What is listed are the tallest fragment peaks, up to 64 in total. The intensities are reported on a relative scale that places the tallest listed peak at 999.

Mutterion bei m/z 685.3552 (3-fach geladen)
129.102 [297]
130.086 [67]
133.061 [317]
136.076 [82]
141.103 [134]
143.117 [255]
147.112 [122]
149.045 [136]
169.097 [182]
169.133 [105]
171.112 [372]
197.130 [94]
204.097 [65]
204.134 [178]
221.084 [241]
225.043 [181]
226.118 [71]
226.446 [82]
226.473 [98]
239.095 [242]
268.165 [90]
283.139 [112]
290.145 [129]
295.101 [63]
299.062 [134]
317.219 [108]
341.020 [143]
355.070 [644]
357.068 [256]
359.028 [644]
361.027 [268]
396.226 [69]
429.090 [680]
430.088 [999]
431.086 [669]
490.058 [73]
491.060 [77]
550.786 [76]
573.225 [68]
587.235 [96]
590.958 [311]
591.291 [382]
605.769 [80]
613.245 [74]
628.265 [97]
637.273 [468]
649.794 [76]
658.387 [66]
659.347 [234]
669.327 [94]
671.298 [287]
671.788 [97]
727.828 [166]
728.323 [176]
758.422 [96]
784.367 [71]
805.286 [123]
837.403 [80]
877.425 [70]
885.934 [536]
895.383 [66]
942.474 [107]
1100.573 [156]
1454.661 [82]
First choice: AVIPANHNHPESEPMIIGK (prob. 0.90)
Modified residues: none
Chemical formula: C90H144N26O27S
Precursor error: +1.1 ppm
Share of listed intensity explained: 25%
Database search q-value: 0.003
Measured neutral mass: 2053.044 Da
Residues the ladder does not order: A1-V2, A5-H9, P10-E13, P14-I16
Fragment annotation: 147.112 y1; 204.134 y2; 317.219 y3; 658.387 y6; 1100.573 y10; 550.786 y10++; 837.403 y15++; 885.934 y16++; 590.958 y16+++; 942.474 y17++; 171.112 b2; 129.102 y1-H2O; 130.086 y1-NH3; 877.425 y16-NH3++; 143.117 a2; 591.291 y16+++ isotope

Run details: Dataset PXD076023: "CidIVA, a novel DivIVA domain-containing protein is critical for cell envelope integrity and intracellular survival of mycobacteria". Sample details: organism: Mycobacterium smegmatis; material: cell lysate immunoprecipitate; treatment: anti-FLAG pull-down; time: 12 h growth. Digestion of the proteins employed trypsin. Acquisition details: instrument orbitrap, fragmentation HCD.